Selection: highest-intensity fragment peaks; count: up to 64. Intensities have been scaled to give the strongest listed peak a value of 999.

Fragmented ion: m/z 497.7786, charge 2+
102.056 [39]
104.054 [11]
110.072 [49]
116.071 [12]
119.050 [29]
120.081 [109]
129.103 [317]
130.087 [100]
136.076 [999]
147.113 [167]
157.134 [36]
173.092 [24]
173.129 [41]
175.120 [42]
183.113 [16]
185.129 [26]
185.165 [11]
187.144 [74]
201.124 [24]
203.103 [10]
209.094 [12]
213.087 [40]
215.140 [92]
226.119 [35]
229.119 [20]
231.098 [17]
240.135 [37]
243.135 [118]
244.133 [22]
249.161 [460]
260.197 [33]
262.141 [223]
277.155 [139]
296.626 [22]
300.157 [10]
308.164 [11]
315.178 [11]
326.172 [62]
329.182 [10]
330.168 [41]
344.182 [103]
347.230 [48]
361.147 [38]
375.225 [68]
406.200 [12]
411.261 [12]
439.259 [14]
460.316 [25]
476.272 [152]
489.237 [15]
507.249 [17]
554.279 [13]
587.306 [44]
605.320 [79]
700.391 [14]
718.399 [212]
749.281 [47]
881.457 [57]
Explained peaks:
147.113 → y1 +K
262.141 → y2 +D
375.225 → y3 +L
476.272 → y4 +T
605.320 → y5 +E
718.399 → y6 +L
881.457 → y7 +Y
277.155 → b2 +LY
129.103 → y1-18
130.087 → y1-17
244.133 → y2-18
587.306 → y5-18
700.391 → y6-18
249.161 → a2
187.144 → int TL-28
201.124 → int LD-28
203.103 → int ET-28
213.087 → int ET-18
215.140 → int TL
229.119 → int LD
231.098 → int ET
243.135 → int LE
326.172 → int LET-18
330.168 → int TLD
344.182 → int LET
406.200 → int YLE
507.249 → int YLET
102.056 → imm. E
136.076 → imm. Y
Assignment: LYLETLDK 99%
Modified residues: none; Chemical formula: C46H75N9O15; Monoisotopic mass: 993.5383 Da; Mass error: +4.4 ppm; Protein match: Protein HflK (HMPREF9195_02293, A0AA87TE12); Protein positions: 276-283

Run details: The sample: material: cell pellet. Peptides were generated by digestion with trypsin. Mass spectrometer used: Q Exactive.